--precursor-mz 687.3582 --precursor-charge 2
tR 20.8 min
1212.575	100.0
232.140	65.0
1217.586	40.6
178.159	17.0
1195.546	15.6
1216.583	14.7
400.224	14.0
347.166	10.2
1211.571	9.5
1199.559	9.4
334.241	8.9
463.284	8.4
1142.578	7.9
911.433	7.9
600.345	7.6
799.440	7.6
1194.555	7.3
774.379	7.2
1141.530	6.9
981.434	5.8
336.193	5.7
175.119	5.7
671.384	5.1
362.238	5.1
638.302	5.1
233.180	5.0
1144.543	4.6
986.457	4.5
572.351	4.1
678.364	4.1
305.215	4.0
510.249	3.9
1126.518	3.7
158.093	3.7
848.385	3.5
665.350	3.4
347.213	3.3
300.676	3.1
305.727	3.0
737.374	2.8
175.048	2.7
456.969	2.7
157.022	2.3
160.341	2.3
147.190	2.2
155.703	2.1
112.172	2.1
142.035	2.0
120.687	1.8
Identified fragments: y1 +R 175.119, y2 +G 232.140, y3 +D 347.166, y7 774.379, y8 +H 911.433, b1 +(+304.21)-G 362.238, b2 +T 463.284, b3 +H 600.345, b4 +A 671.384, b5 +Q 799.440, b5^2 400.224, b8 +VED 1142.578, y1-NH3 158.093, a1 334.241, a3 572.351, parent-H2O^2 678.364, whole tag 305.215
Candidate: (+304.21)-GTHAQVEDGR (confidence 99%)
PTMs: a TMTpro tag on the N-terminus | Formula: C50[13C]7H93N17[15N]2O20 | Calculated mass: 1372.7020 Da | Precursor error: -0.1 ppm | Share of listed intensity explained: 37% | Bonds covered: 8 of 9 | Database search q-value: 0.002 | From protein: Pyrroline-5-carboxylate reductase 1, mitochondrial (PYCR1, P32322) | Residues: 138-147 | Species: Homo sapiens | Measured neutral mass: 1372.702 Da | Specificity: one end was not made by the enzyme | Residues the ladder does not order: V6-E7

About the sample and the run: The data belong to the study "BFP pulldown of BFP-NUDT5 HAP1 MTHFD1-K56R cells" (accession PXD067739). Material from Homo sapiens was analysed. Conditions of this sample: strain: HAP1; material: cells; genotype: MTHFD1 K56R; extract: BFP pulldown. Protein digestion was performed with trypsin. Note that the data were acquired on Orbitrap Fusion Lumos with HCD fragmentation.